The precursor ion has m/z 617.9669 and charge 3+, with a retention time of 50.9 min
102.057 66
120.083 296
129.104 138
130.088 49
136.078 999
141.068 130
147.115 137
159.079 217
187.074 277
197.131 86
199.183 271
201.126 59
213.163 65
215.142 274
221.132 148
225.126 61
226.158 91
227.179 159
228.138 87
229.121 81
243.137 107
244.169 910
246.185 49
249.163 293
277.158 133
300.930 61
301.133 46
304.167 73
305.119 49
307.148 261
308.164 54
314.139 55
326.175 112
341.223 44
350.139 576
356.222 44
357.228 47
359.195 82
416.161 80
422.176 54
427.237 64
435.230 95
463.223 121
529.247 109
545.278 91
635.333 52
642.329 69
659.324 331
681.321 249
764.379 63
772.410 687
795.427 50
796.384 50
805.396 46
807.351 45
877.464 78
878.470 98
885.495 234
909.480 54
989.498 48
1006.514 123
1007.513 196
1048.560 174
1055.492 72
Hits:
1. ELTFPDTIQHFTN[Deamidated]C[Carbamidomethyl]K - very likely
PTMs: deamidation on N13 and carbamidomethylation on C14
Elemental formula: C82H122N20O27S
Calculated mass: 1850.8509 Da
Precursor mass error: +15.1 ppm
Backbone bonds with an ion: 6 of 14
From protein: 2,3,4,5-tetrahydropyridine-2,6-dicarboxylate N-acetyltransferase (dapD, A0A2R8A1P9)
Residues: 29-43
Taxon: Carnobacterium divergens
Residues the ladder does not order: E1-L2, T3-F4, P5-Q9, H10-T12
Peak annotations:
102.057 66 a1
120.083 296 immonium F
129.104 138 y1-18
130.088 49 y1-17
136.078 999 unassigned
141.068 130 unassigned
147.115 137 y1
159.079 217 unassigned
187.074 277 unassigned
197.131 86 unassigned
199.183 271 unassigned
201.126 59 unassigned
213.163 65 unassigned
215.142 274 a2
221.132 148 unassigned
225.126 61 b2-18
226.158 91 unassigned
227.179 159 unassigned
228.138 87 unassigned
229.121 81 unassigned
243.137 107 b2
244.169 910 unassigned
246.185 49 unassigned
249.163 293 unassigned
277.158 133 unassigned
300.930 61 unassigned
301.133 46 unassigned
304.167 73 unassigned
305.119 49 unassigned
307.148 261 y2
308.164 54 unassigned
314.139 55 unassigned
326.175 112 b3-18
341.223 44 unassigned
350.139 576 unassigned
356.222 44 unassigned
357.228 47 unassigned
359.195 82 unassigned
416.161 80 unassigned
422.176 54 y3
427.237 64 unassigned
435.230 95 unassigned
463.223 121 unassigned
529.247 109 unassigned
545.278 91 unassigned
635.333 52 unassigned
642.329 69 unassigned
659.324 331 unassigned
681.321 249 y11^2
764.379 63 unassigned
772.410 687 unassigned
795.427 50 unassigned
796.384 50 unassigned
805.396 46 unassigned
807.351 45 y6
877.464 78 unassigned
878.470 98 unassigned
885.495 234 unassigned
909.480 54 unassigned
989.498 48 unassigned
1006.514 123 unassigned
1007.513 196 unassigned
1048.560 174 unassigned
1055.492 72 unassigned

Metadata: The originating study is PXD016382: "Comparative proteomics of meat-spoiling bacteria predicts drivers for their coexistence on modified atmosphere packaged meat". Experimental condition: material: bacterial cells; medium: meat simulation medium; time: exponential growth phase. The digest was prepared with trypsin. Spectra from Q Exactive HF-X, fragmentation method HCD.